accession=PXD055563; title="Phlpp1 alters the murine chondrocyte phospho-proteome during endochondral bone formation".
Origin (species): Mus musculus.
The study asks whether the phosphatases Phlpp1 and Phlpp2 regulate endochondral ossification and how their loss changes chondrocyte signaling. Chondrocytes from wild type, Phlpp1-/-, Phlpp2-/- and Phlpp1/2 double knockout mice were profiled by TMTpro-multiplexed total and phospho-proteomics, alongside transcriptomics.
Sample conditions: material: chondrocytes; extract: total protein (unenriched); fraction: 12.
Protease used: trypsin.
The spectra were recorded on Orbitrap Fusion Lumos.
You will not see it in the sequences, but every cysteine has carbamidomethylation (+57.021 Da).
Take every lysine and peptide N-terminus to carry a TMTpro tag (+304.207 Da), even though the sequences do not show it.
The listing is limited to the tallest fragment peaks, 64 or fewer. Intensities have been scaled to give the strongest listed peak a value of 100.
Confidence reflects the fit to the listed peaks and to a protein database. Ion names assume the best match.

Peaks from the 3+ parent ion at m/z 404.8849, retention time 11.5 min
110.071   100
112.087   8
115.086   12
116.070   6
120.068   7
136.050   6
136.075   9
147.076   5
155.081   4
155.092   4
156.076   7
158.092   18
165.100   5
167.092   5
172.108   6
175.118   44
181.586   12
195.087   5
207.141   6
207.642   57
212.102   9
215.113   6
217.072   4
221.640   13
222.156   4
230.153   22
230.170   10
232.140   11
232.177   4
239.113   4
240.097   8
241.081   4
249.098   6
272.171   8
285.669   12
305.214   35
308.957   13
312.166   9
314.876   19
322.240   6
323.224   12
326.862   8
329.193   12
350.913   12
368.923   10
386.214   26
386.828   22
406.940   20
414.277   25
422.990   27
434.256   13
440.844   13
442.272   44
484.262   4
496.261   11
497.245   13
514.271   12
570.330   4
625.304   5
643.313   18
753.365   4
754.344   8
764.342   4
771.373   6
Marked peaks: 175.118 y1 +R, 232.140 y2 +G, 329.193 y3 +P, 165.100 y3²⁺, 386.214 y4 +G, 514.271 y5 +Q, 643.313 y6 +E, 771.373 y7 +Q, 442.272 b1 +H, 221.640 b1²⁺, 570.330 b2 +Q, 285.669 b2²⁺, 158.092 y1-NH3, 215.113 y2-NH3, 312.166 y3-NH3, 497.245 y5-NH3, 625.304 y6-H2O, 753.365 y7-H2O, 754.344 y7-NH3, 414.277 a1, 155.081 internal GP, 212.102 internal GPG, 110.071 immonium H, 112.087 immonium R-NH3, 305.214 cleaved tag
Top candidate: HQEQGPGR (very strong)
Mods: only the fixed ones; Error: -0.2 ppm; Backbone bonds with an ion: 7 of 7; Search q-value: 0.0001; Species: Mus musculus; Measured neutral mass: 1211.633 Da